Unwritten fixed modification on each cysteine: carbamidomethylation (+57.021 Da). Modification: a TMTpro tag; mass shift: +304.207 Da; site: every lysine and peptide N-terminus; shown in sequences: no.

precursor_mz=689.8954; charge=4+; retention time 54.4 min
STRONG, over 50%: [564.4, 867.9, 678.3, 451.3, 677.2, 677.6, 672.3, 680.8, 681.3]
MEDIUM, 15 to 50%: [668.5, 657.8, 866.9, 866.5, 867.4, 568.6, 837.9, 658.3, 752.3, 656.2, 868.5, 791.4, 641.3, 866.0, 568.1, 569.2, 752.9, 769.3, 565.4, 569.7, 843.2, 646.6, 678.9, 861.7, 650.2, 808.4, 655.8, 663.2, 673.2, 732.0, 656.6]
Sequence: KAQSNPYYNGPHLNLK - very strong, 99%
Modified residues: only the fixed ones
Molecular formula: C107[13C]21H201N27[15N]6O33
Error: -2.4 ppm
Matched intensity: 38%
Precursor neutral mass: 2755.552 Da
Order not shown by the fragments: K1-A2, Q3-S4, N5-Y7, Y8-N9, P11-H12
Labelled peaks: 451.3 (y1), 564.4 (y2), 678.3 (y3), 791.4 (y4), 680.8 (y9^2+), 867.9 (y12^2+), 808.4 (b2), 837.9 (b9^2+), 866.5 (b10^2+), 656.2 (b12^3+), 565.4 (y2 M+1)

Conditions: The sample under study is from Homo sapiens. Recorded for this sample: strain: Ramos; material: cells; extract: streptavidin enrichment of probe-labelled proteins (protein-directed ABPP); method: TMT multiplex, MS3, Orbitrap; multiplexed conditions: DMSO or competitors FWG-1A, FWG-1B, FWG-2A, FWG-2B (50 µM, 3 h) followed by alkyne probes FWG-3A, FWG-3B, FWG-4A, FWG-4B (10 µM, 1 h); fraction: 01. The enzyme used for digestion was trypsin. Fragmentation = CID. Low-resolution MS/MS; allow 0.5 m/z on fragment masses.